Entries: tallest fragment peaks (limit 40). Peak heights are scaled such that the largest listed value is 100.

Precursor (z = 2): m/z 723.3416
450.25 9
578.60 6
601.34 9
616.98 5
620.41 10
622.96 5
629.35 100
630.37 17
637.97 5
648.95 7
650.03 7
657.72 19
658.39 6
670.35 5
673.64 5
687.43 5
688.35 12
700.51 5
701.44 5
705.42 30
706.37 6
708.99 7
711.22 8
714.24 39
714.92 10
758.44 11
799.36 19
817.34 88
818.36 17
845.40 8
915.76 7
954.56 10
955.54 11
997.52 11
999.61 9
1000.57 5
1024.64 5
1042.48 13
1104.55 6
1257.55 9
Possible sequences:
1) LVDTGDSEPQSQGL	90%
Modified residues: none | Formula: C59H96N16O26 | Monoisotopic mass: 1444.6682 Da | Precursor error: +0.3 ppm | Backbone bonds with an ion: 5 of 13 | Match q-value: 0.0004 | Precursor neutral mass: 1444.669 Da | Residues the ladder does not order: L1-D6, P9-Q10, S11-Q12, G13-L14
Fragment ions:
- b6, 601.34
- y6, 629.35
- y6 iso1, 630.37
- b7-H2O, 670.35
- b7, 688.35
- precursor-H2O^2, 714.24
- y7, 758.44
- b8-H2O, 799.36
- b8, 817.34
- b8 iso1, 818.36
- y8, 845.40
- b10, 1042.48
- b12, 1257.55

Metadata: Sample origin: Homo sapiens. Proteolysis: chymotrypsin. These are CID spectra. Fragments were measured at unit resolution, so match them within 0.5 m/z.